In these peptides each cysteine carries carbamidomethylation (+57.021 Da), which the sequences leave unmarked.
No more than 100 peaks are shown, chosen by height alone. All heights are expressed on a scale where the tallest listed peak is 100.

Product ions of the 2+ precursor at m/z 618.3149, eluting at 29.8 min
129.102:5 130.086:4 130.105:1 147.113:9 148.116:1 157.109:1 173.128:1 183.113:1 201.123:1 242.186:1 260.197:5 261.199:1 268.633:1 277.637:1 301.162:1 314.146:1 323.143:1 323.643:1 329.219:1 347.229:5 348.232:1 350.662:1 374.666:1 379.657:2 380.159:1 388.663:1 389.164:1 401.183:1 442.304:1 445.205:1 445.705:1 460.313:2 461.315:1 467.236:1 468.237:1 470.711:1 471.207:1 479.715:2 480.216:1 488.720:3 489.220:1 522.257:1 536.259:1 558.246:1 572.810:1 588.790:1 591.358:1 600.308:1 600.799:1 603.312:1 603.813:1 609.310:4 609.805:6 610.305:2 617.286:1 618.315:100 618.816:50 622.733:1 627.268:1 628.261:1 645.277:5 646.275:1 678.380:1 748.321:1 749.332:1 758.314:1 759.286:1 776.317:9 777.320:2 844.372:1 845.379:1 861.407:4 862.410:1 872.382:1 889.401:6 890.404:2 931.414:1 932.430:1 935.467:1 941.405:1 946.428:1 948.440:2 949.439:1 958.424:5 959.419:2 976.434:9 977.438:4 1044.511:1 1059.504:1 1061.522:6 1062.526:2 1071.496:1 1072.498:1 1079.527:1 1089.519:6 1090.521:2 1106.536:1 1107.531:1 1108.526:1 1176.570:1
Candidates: {"RGSPCSMLSLK": "99%"}
Molecular formula: C50H90N16O16S2; Precursor error: -0.8 ppm
Fragment assignments: precursor++ (618.315); precursor++ iso1 (618.816); b_9 (976.434); b_7 (776.317); y_1 (147.113); precursor-NH3++ (609.805); b_10 (1089.519); b_8 (889.401); a_10 (1061.522); y_3 (347.229); y_1-H2O (129.102); b_6 (645.277); y_2 (260.197); b_9-H2O (958.424); precursor-H2O++ (609.310); y_1-NH3 (130.086); a_8 (861.407); b_9 iso1 (977.438); b_9++ (488.720); b_10 iso1 (1090.521); precursor-NH3++ iso1 (610.305); a_10 iso1 (1062.526); a_9 (948.440); b_9-H2O iso1 (959.419); b_7 iso1 (777.320); b_9-H2O++ (479.715); b_8 iso1 (890.404); y_4 (460.313); b_7-H2O++ (379.657); b_7++ (388.663); b_6-H2O (627.268); b_8++ (445.205); a_7 (748.321); b_5 (558.246); a_8 iso1 (862.410); b_6++ (323.143); y_2-H2O (242.186); b_6 iso1 (646.275); b_9++ iso1 (489.220); b_9-H2O++ iso1 (480.216); b_3 (301.162); internal-LS-CO (173.128); internal-LS (201.123); a_9 iso1 (949.439); y_3 iso1 (348.232); y_8 (935.467); b_8++ iso1 (445.705); internal-LS-H2O (183.113); y_10 (1079.527); y_2 iso1 (261.199); a_6 (617.286); y_3-H2O (329.219); b_7-NH3 (759.286); y_6 (678.380); b_7++ iso1 (389.164); y_5 (591.358); y_1 iso1 (148.116); b_7-H2O++ iso1 (380.159); y_4 iso1 (461.315); y_4-H2O (442.304); b_8-NH3 (872.382); b_6++ iso1 (323.643); y_1-H2O iso1 (130.105); b_10-H2O++ (536.259); b_7-H2O (758.314)

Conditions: Tandem mass spectra were obtained by HCD. Source: synthetic peptides.